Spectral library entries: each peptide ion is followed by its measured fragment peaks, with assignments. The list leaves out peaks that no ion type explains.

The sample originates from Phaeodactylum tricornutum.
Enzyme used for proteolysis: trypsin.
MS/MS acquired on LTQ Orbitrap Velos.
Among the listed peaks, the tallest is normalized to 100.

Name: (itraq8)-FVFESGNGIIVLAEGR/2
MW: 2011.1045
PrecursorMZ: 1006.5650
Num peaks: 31
112.087 9 imm R-NH3
158.092 13 y1-NH3
175.119 34 y1
213.160 5 int(IV)
215.113 7 y2-NH3
232.140 48 y2
277.116 4 int(FE)
284.197 5 int(GII)
326.244 5 int(IIV)
361.183 9 y3
415.192 5 y4-NH3
424.284 29 a1
432.220 15 y4
452.278 100 b1
523.354 13 a2
545.303 16 y5
551.346 27 b2
644.373 13 y6
698.414 11 b3
757.456 11 y7
827.454 7 b4
870.543 6 y8
927.562 17 y9
1024.585 5 y10-NH3
1098.628 10 y11
1142.566 10 b8
1185.656 33 y12
1255.661 6 b9
1314.710 15 y13
1461.765 35 y14
1560.834 27 y15
Confidence: very high

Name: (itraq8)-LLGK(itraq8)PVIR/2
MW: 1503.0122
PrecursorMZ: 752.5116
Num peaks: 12
175.119 52 y1
271.175 8 y2-NH3
288.204 7 y2
390.296 16 a1
418.293 67 b1
467.297 11 y4-NH3
484.323 22 y4
531.379 12 b2
588.404 7 b3
973.646 30 y6
1086.726 47 y7
1199.811 100 b6-NH3
Confidence: high

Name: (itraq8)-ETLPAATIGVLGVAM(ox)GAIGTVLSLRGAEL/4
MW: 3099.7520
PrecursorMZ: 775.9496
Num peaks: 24
132.102 19 y1
240.133 11 int(PAA)
243.133 27 y2-H2O
276.102 14 int(AM(ox)G)
305.210 29 tag ion
327.201 10 int(GVLG)
347.136 12 int(AM(ox)GA)
648.384 72 b3
658.389 15 y6
745.418 61 y7
816.473 25 b5
856.963 10 y18-H2O++
858.502 100 y8
887.510 40 b6
957.575 19 y9
970.549 44 b7-H2O
988.558 73 b7
1058.618 13 y10
1097.626 11 y11-H2O
1115.643 74 y11
1158.660 40 b9
1228.721 25 y12
1257.736 19 b10
1356.777 12 y14
Confidence: very high

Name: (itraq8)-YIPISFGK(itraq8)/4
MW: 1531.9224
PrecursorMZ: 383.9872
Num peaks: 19
136.076 16 imm Y
183.149 39 int(IP-CO)
207.112 27 int(SF-CO)
211.144 17 int(IP)
235.108 4 int(SF)
280.166 5 int(PIS-H2O)
298.176 14 int(PIS)
305.209 27 tag ion
328.205 4 y3++
440.279 11 a1
451.315 43 y1
468.273 100 b1
476.791 17 y6++
508.337 46 y2
553.362 6 a2
581.358 59 b2
655.406 9 y3
742.438 37 y4
855.524 6 y5
Confidence: very high

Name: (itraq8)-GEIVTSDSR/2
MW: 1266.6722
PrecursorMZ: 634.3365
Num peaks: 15
112.087 10 imm R-NH3
175.119 48 y1
245.125 10 y2-NH3
262.151 100 y2
305.209 11 tag ion
362.231 28 b1
463.280 8 a2
491.272 26 b2
565.257 7 y5
604.356 19 b3
664.323 8 y6
703.427 6 b4
777.407 9 y7
906.438 6 y8
1006.538 6 b7
Confidence: high

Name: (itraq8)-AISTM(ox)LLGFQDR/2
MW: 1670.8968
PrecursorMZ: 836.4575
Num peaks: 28
101.071 5 imm Q
112.087 7 imm R-NH3
158.092 8 y1-NH3
175.119 69 y1
273.120 4 y2-NH3
305.210 18 tag ion
348.252 10 a1
376.247 100 b1
401.179 8 y3-NH3
418.207 5 y3
461.337 12 a2
489.332 21 b2
565.274 5 y4
576.364 11 b3
605.267 5 y5-NH3
622.294 20 y5
659.402 6 b4-H2O
677.408 5 b4
718.351 4 y6-NH3
735.377 12 y6
760.450 8 b5-CH4SO
804.457 14 precursor-CH4SO++
848.462 13 y7
873.539 6 b6-CH4SO
931.501 12 y8-CH4SO
1032.543 11 y9-CH4SO
1119.579 38 y10-CH4SO
1232.662 30 y11-CH4SO
Confidence: very high